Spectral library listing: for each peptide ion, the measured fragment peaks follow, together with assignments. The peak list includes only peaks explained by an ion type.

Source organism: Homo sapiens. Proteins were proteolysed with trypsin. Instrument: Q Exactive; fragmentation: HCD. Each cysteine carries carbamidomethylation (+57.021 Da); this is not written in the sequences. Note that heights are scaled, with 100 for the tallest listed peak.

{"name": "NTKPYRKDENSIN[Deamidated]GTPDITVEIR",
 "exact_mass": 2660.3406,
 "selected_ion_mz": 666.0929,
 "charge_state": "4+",
 "moz": [136.075,173.128,175.119,185.092,188.103,201.123,213.087,215.139,216.098,243.134,288.202,417.245,462.759,471.765,516.313,617.360,658.328,714.863,715.359,723.868,730.444,772.875,781.381,801.386,809.893,845.471,851.412,860.416,942.524,957.450,966.457],
 "h": [9,13,14,11,9,7,48,11,11,6,28,29,6,54,46,100,6,6,8,22,46,6,20,7,19,48,24,39,58,16,32],
 "ann": ["imm(Y)","int. SI-CO","y1+","int. PD-CO","a2+","int. SI","int. PD","int. IT","b2+","int. EI","y2+","y3+","y8-H2O++","y8++","y4+","y5+","b11-H2O++","b12-H2O++","b12-NH3++","b12++","y6+","b13-NH3++","b13++","b14-NH3++","b14++","y7+","b15-H2O++","b15++","y8+","b17-H2O++","b17++"]}
Assignment confidence: fairly confident

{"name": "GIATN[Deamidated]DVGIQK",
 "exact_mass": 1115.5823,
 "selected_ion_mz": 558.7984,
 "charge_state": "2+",
 "moz": [129.102,130.086,143.118,145.097,147.112,171.113,173.092,242.150,257.161,258.145,275.171,299.170,387.152,388.255,438.225,445.276,464.739,544.344,654.307,659.370,711.327,774.397,857.431,875.444,928.469,946.482],
 "h": [6,3,100,10,6,56,11,13,8,12,14,3,3,5,4,19,10,26,4,13,3,48,3,32,9,35],
 "ann": ["y1-H2O+","y1-NH3+","a2+","int. AT-CO","y1+","b2+","int. AT","b3+","y2-H2O+","y2-NH3+","y2+","int. GIQ","int. N[Deamidated]DVG","y3+","y8++","y4+","y9-H2O++","y5+","b7-H2O+","y6+","b8-H2O+","y7+","y8-H2O+","y8+","y9-H2O+","y9+"]}
Assignment confidence: confident

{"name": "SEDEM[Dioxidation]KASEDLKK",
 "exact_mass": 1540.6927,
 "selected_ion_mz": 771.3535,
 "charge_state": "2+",
 "moz": [129.102,130.086,147.112,189.087,217.082,242.186,245.076,257.197,275.207,292.132,332.108,388.291,408.106,443.139,461.151,503.318,541.280,577.708,596.796,605.801,606.169,624.180,632.359,654.310,654.807,663.314,698.300,718.828,719.391,727.835,752.274,762.346,790.428,805.300,823.311,910.346,918.523,1039.385,1081.552,1136.402,1154.412,1210.598,1239.502,1249.485,1267.496,1325.620,1395.594],
 "h": [100,14,27,20,22,11,11,6,25,12,18,26,10,3,7,11,7,3,11,13,6,9,8,3,3,43,3,4,22,7,8,26,41,11,25,6,21,9,19,7,44,11,5,7,26,18,14],
 "ann": ["y1-H2O+","y1-NH3+","y1+","a2+","b2+","int. LK","int. ED","y2-H2O+","y2+","int. M[Dioxidation]K","b3+","y3+","int. DEM[Dioxidation]","b4-H2O+","b4+","y4+","y9++","b10++","y10-H2O++","y10++","b5-H2O+","b5+","y5+","y11-H2O++","y11-NH3++","y11++","b12++","y12-H2O++","y6+","y12++","b6+","p-H2O++","y7+","b7-H2O+","b7+","b8+","y8+","b9+","y9+","b10-H2O+","b10+","y10+","a11+","b11-H2O+","b11+","y11+","b12+"]}
Assignment confidence: fairly confident